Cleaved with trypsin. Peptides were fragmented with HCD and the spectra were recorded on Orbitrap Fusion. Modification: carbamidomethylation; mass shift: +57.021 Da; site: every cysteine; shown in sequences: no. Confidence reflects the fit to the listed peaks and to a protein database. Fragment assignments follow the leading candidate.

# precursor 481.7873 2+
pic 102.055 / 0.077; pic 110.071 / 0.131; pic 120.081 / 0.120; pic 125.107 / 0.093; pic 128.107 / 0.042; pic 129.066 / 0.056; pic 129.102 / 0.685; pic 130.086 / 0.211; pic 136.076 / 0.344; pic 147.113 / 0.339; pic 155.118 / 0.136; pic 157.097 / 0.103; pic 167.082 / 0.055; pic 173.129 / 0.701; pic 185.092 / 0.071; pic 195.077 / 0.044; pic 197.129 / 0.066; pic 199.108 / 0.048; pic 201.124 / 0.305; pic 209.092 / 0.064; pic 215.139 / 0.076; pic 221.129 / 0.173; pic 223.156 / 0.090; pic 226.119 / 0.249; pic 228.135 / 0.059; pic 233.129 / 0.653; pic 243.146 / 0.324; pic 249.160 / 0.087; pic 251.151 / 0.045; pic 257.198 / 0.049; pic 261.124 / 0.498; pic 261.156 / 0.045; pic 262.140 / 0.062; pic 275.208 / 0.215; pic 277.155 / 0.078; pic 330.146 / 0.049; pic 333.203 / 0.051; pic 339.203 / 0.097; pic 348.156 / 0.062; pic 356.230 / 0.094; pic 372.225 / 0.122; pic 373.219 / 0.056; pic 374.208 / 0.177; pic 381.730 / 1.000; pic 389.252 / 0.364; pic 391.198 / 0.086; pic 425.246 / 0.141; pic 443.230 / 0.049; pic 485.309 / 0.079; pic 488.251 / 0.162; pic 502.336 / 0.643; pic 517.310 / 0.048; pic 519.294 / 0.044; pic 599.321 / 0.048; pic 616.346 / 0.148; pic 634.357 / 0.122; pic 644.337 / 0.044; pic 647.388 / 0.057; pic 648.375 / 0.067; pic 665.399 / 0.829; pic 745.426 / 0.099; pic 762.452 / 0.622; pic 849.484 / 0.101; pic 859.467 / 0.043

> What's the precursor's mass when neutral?
Using (m/z − 1.00728) × 2, the mass is 961.560 Da.

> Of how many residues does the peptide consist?
Number of residues: 8.

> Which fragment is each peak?
381.730,y6++
665.399,y5
173.129,a2
129.102,y1-H2O
233.129,int(PY-CO)
502.336,y4
762.452,y6
261.124,int(PY)
389.252,y3
136.076,Imm-Y
147.113,y1
243.146,int(NK)
201.124,b2
275.208,y2
130.086,y1-NH3
374.208,int(PYL)
488.251,int(PYLN)
616.346,int(PYLNK)
425.246,y7++
372.225,y3-NH3
157.097,int(SP-CO)
849.484,y7
745.426,y6-NH3
356.230,int(LNK)
249.160,int(YL-CO)
391.198,int(YLN)
485.309,y4-NH3
277.155,int(YL)
185.092,int(SP)
648.375,y5-NH3
348.156,int(SPY)
228.135,int(LN)
373.219,y6-NH3++
167.082,int(SP-H2O)
333.203,y5++
443.230,b4-H2O
257.198,y2-H2O
330.146,int(SPY-H2O)
519.294,int(YLNK)

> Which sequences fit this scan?
#1 LSPYLNKK, very high, 99%

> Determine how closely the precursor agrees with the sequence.
m/z (calc) = 481.7871; error = +0.4 ppm.

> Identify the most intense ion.
Ion: y6++. m/z: 381.730. Corresponds to the last 6 residues (PYLNKK), charge 2+.

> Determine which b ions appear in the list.
b2.

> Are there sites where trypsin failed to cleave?
Yes, 1; the enzyme did not cut after K7.